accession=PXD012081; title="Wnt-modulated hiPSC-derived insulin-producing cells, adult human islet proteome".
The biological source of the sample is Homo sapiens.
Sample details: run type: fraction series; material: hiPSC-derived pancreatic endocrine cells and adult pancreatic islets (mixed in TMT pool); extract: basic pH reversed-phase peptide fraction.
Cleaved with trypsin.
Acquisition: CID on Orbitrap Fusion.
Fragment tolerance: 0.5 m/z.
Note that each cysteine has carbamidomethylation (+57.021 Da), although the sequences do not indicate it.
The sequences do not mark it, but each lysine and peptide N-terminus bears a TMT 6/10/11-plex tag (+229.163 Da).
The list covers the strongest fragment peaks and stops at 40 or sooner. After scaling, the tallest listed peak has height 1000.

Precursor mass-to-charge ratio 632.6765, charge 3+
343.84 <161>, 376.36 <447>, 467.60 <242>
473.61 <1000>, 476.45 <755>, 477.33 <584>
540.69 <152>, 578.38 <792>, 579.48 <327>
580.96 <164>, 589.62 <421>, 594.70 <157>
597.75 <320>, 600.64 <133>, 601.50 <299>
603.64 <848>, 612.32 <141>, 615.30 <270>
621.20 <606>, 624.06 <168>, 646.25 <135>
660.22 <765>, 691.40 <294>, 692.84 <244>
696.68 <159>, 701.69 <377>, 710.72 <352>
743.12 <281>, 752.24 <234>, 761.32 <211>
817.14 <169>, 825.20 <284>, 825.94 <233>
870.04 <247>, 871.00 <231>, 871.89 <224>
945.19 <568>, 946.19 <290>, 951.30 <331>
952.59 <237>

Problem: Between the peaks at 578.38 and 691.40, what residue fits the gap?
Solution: That is a gap of 113.02, so it matches leucine or isoleucine (L/I) (residue mass 113.08).

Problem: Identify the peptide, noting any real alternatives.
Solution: HAM[Oxidation]TMQPYLTTK (good, 90%); HAMTM[Oxidation]QPYLTTK (speculative, 10%)

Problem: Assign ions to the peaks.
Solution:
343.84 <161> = b4++, 376.36 <447> = y1, 467.60 <242> = ?
473.61 <1000> = b6++, 476.45 <755> = y6++, 477.33 <584> = ?
540.69 <152> = y7++, 578.38 <792> = y3, 579.48 <327> = y3 M+1
580.96 <164> = ?, 589.62 <421> = ?, 594.70 <157> = ?
597.75 <320> = ?, 600.64 <133> = ?, 601.50 <299> = ?
603.64 <848> = b8++, 612.32 <141> = ?, 615.30 <270> = ?
621.20 <606> = ?, 624.06 <168> = ?, 646.25 <135> = ?
660.22 <765> = b9++, 691.40 <294> = y4, 692.84 <244> = ?
696.68 <159> = ?, 701.69 <377> = ?, 710.72 <352> = b10++
743.12 <281> = ?, 752.24 <234> = ?, 761.32 <211> = b11++
817.14 <169> = ?, 825.20 <284> = ?, 825.94 <233> = ?
870.04 <247> = ?, 871.00 <231> = ?, 871.89 <224> = ?
945.19 <568> = ?, 946.19 <290> = ?, 951.30 <331> = y6
952.59 <237> = ?